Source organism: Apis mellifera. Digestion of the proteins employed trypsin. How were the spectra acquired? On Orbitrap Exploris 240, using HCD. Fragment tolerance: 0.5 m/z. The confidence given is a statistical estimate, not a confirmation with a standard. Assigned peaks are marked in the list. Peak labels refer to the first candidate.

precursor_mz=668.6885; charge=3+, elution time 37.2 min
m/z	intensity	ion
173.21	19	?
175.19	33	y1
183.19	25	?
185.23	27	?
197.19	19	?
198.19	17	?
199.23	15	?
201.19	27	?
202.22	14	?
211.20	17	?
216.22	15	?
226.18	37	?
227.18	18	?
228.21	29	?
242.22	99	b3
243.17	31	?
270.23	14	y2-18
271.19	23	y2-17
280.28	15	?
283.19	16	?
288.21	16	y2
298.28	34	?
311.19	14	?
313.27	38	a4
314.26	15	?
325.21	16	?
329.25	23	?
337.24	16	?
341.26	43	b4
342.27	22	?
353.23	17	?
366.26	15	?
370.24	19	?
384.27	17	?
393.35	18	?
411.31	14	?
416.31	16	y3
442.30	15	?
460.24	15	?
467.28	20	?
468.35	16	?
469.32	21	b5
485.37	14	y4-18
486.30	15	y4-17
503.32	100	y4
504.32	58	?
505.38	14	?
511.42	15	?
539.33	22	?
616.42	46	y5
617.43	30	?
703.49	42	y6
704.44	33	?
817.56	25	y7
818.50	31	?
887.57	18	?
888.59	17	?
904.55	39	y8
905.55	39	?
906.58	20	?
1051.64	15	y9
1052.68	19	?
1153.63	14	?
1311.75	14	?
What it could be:
1. AGLVQPQGTTFSNSISQLR	secure
Elemental formula: C86H142N26O29; Bond coverage: 12 of 18; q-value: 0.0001; Protein: Hexamerin 110 (Hex110, A0A7M6UMR7); Residues whose order the peaks leave open: A1-L3, P6-T10